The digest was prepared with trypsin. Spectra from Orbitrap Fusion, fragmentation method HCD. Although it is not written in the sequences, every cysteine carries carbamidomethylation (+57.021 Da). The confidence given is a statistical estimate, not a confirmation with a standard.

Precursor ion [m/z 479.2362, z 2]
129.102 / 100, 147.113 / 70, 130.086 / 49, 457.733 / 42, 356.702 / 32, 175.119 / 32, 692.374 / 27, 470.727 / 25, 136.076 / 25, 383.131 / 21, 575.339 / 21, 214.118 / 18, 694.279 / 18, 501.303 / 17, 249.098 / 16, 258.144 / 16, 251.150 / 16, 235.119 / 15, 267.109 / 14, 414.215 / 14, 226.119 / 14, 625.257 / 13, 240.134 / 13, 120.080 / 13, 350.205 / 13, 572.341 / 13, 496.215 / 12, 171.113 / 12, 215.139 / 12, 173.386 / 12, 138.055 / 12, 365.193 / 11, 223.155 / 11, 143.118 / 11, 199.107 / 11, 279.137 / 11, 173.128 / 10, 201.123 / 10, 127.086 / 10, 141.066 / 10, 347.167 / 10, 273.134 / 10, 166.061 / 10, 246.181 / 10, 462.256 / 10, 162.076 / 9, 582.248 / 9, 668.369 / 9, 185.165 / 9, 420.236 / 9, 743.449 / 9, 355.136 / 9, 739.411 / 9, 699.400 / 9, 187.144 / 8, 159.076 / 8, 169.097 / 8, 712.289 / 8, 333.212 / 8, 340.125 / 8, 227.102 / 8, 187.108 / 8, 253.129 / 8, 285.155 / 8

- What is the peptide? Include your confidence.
  (carb)-SDHLESVK
Confidence in the match: 0.85
Alternatives: other (confidence 0.15)

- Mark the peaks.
  y1-H2O (129.102); y1-NH3 (130.086); y1 (147.113); y2 (246.181); y3 (333.212); a3 (355.136); y6++ (356.702); b3 (383.131); y7++ (414.215); y4 (462.256); b4 (496.215); y5 (575.339); b5 (625.257); b6-H2O (694.279); b6 (712.289)

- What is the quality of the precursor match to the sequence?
  The deviation from the calculated m/z of 479.2354 is +1.6 ppm.